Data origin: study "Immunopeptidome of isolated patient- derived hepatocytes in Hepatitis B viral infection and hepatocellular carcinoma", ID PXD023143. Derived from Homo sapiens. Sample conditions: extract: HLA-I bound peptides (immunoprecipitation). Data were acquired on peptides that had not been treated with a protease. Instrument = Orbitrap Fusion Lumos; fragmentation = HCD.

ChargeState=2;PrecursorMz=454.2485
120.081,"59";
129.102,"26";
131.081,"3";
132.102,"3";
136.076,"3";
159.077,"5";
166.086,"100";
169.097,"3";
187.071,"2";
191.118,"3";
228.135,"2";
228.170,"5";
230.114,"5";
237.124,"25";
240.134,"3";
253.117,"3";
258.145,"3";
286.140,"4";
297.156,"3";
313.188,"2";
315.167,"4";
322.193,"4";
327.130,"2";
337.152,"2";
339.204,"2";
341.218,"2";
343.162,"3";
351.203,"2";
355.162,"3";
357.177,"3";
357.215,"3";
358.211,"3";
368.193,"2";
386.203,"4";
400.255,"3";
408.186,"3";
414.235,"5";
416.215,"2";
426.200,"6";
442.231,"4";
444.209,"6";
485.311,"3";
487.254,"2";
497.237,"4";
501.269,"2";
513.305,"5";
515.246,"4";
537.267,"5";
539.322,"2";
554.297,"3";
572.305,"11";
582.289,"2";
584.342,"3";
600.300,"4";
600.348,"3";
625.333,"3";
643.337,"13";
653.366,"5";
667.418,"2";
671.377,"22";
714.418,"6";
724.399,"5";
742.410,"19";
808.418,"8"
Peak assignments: 166.09 = y1 +F | 237.12 = y2 +A | 808.42 = y8 | 228.17 = b2 +VK | 357.22 = b3 +E | 414.24 = b4 +G | 513.31 = b5 +V | 671.38 = b7 +SA | 742.41 = b8 +A | 339.20 = b3-H2O | 653.37 = b7-H2O | 724.40 = b8-H2O | 485.31 = a5 | 714.42 = a8 | 131.08 = SA-CO internal | 159.08 = SA internal | 187.07 = EG internal | 230.11 = SAA internal | 240.13 = KE-H2O internal | 258.15 = KE internal | 286.14 = EGV internal | 297.16 = KEG-H2O internal | 315.17 = KEG internal | 120.08 = immonium F
Proposed peptides: {"VKEGVSAAF": "high, 98%"}
Monoisotopic mass: 906.4811 Da; Bonds covered: 7 of 8; Taxon: Homo sapiens; Neutral mass: 906.482 Da; Residues the ladder does not order: S6-A7